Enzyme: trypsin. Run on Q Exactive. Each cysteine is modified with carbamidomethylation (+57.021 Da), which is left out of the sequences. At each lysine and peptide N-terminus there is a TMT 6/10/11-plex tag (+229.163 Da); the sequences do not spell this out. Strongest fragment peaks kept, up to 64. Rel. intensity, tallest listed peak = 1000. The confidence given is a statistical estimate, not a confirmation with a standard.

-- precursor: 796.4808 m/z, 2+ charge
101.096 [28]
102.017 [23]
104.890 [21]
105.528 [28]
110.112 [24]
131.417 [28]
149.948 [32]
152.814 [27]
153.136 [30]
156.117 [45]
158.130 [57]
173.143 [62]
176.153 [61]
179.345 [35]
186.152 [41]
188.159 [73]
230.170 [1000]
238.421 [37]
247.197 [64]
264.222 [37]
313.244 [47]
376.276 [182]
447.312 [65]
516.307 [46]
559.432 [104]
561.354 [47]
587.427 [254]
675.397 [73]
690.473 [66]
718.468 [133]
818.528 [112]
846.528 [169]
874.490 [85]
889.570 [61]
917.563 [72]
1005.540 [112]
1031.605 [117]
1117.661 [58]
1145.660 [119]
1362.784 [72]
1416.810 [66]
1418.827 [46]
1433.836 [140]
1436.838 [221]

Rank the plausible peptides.
KMQANNAK 0.99

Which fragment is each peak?
y1 +K	376.276
y2 +A	447.312
y3 +N	561.354
y4 +N	675.397
y6 +QA	874.490
y7 +M	1005.540
b1 +K	587.427
b2 +M	718.468
b3 +Q	846.528
b4 +A	917.563
b5 +N	1031.605
b5^2	516.307
a1	559.432
a2	690.473
a3	818.528
a4	889.570
tag ion	230.170

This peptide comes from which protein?
Large ribosomal subunit protein eL29 (RPL29, P47914), residues 56 to 63.